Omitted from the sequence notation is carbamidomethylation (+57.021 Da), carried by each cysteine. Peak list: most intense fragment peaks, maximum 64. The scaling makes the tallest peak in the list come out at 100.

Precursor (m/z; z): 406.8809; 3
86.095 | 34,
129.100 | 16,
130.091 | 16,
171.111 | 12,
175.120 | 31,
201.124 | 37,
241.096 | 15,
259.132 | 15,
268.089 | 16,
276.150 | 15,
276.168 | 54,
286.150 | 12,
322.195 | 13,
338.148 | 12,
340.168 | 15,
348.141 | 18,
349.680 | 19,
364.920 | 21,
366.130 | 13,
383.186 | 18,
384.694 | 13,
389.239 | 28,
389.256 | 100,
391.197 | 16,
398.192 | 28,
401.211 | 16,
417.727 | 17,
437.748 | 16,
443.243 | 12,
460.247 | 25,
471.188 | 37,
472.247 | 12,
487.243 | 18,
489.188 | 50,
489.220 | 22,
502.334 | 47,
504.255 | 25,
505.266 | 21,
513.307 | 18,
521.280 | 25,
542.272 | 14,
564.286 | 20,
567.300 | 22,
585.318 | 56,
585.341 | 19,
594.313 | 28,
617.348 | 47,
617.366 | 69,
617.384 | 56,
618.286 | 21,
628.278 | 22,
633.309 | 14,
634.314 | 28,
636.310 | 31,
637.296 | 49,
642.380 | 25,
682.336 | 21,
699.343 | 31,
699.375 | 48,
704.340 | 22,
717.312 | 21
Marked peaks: 175.120 = y1 +R; 276.168 = y2 +T; 389.256 = y3 +I; 502.334 = y4 +I; 617.366 = y5 +D; 489.188 = b5; 717.312 = b7 +ID; 471.188 = b5-H2O; 401.211 = precursor-NH3+++; 86.095 = imm(L/I)
Putative peptide: QSGESIDIITR
Conf.: very strong
Close rivals: -
Chemical formula: C50H87N15O20
Bonds covered: 6 of 10
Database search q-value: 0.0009
From protein: DNA damage-binding protein 1 (DDB1, Q16531)
Protein positions: 93-103
Protein's organism: Homo sapiens

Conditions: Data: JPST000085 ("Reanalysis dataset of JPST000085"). Sampled organism(s): Homo sapiens. The sample: strain: 585A1 induced pluripotent stem cell line; material: cells. Digest: trypsin. Instrument for these spectra: TripleTOF 5600.